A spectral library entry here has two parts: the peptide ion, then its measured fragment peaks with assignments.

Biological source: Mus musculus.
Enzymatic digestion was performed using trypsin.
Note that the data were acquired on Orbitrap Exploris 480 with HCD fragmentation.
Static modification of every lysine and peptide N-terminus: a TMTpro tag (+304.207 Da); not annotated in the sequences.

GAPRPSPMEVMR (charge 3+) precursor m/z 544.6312
120.082=81
158.094=177 <y1-NH3>
175.120=958 <y1>
212.141=124
221.130=140
237.136=313
289.135=195 <y2-NH3>
294.957=205
343.719=178 <b4^2>
362.239=117 <b1>
405.231=248 <y3>
405.281=83 <a2>
433.276=594 <b2>
435.762=105 <b6^2>
451.323=101
492.780=120
535.812=80
549.810=185 <b8^2>
580.368=98
600.335=138
614.332=495 <b9^2>
663.866=202 <b10^2>
665.314=85 <y5>
669.405=197 <b4-NH3>
729.363=134
729.868=160
730.370=222
735.377=109
735.875=408
736.375=706
738.381=721
738.883=966
751.375=83
751.877=94
762.368=448 <y6>
849.400=124 <y7>
946.454=999 <y8>
1067.517=88
1072.536=145
1182.583=310 <y10-NH3>
Est. probability: 99%

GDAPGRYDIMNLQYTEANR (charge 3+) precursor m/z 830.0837
136.076=146 <immonium Y>
158.093=63 <y1-NH3>
175.120=317 <y1>
230.172=109
272.137=98 <y2-NH3>
294.158=107
305.216=62 <cleaved tag>
360.201=225 <y3>
477.266=327 <b2>
548.304=204 <b3>
568.790=206 <b8^2>
572.250=83
590.293=102 <y5>
660.313=98
719.394=62
747.875=121 <b11^2>
753.357=143 <y6>
841.454=65 <b6-NH3>
868.448=91 <b13^2>
868.948=127 <b13^2 iso1>
881.416=120 <y7>
970.975=71 <y16^2>
971.475=125 <y16^2 iso1>
981.451=63
994.501=114 <y8>
997.987=85 <y17-NH3^2>
998.482=129 <y17-NH3^2 iso1>
1006.492=543 <y17^2>
1006.994=999 <y17^2 iso1>
1108.546=110 <y9>
1119.548=95 <b8-NH3>
1155.545=73
1156.043=139
1158.551=154
1164.055=211
1164.555=485
1239.586=150 <y10>
1352.670=280 <y11>
1630.764=75 <y13>
1631.768=92 <y13 iso1>
Est. probability: 99%

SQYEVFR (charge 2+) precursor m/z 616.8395
120.081=276 <immonium F>
136.076=167 <immonium Y>
158.093=141 <y1-NH3>
175.120=692 <y1>
190.099=93
230.171=117
293.115=92
305.163=152 <y2-NH3>
305.216=145 <cleaved tag>
322.190=115 <y2>
388.290=46
392.250=81 <b1>
421.175=94 <int(QYE)>
421.258=288 <y3>
451.323=144
518.804=57
520.309=251 <b2>
538.826=68
655.377=56 <a3>
683.372=191 <b3>
713.366=66 <y5>
812.416=446 <b4>
911.484=138 <b5>
928.462=46
1003.504=64
1053.511=66
1054.506=182
1058.520=75
1059.517=106
1060.524=142
1070.533=243
1071.531=696
1072.531=999
1075.541=540
1076.543=683
1077.548=946
1100.526=44
1101.530=61
1102.535=65
1105.546=60
Est. probability: 99%